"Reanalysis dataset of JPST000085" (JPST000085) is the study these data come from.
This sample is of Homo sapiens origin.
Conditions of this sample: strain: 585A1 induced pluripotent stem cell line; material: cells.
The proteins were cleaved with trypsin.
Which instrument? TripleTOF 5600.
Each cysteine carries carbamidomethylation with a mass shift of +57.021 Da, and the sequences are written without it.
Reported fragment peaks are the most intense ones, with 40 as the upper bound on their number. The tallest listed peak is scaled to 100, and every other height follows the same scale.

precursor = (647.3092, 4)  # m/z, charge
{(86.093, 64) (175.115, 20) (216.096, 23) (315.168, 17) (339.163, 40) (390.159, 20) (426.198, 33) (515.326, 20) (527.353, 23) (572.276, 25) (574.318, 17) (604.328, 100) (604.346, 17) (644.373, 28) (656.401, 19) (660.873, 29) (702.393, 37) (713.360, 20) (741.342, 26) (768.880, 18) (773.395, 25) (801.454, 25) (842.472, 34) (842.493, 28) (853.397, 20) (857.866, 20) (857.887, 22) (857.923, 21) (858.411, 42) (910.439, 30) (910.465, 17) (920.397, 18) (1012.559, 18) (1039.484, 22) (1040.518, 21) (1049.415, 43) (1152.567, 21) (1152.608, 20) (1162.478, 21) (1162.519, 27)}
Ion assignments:
y4 515.326
y5 +E 644.373
y7 +HE 910.465
y9 +LE 1152.608
y11++ +CL 713.360
y13++ +CE 857.887
y13+++ 572.276
y12-H2O++ 768.880
b4-H2O 426.198
b7-H2O 741.342
int VSQ 315.168
Assignment: EVSQVDTICECLLEHEEQVLR (prob. 90%)
Molecular formula: C107H176N30O40S2 | Calculated monoisotopic mass: 2585.2102 Da | Precursor error: -0.9 ppm | Share of listed intensity explained: 22% | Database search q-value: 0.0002 | Source protein: Nuclear pore complex protein Nup133 (NUP133, Q8WUM0) | Residues: 692-712 | Organism: Homo sapiens | Precursor neutral mass: 2585.208 Da | Residues whose order the peaks leave open: E1-I8, C9-E10, C11-L12, L13-E14, H15-E16, Q18-R21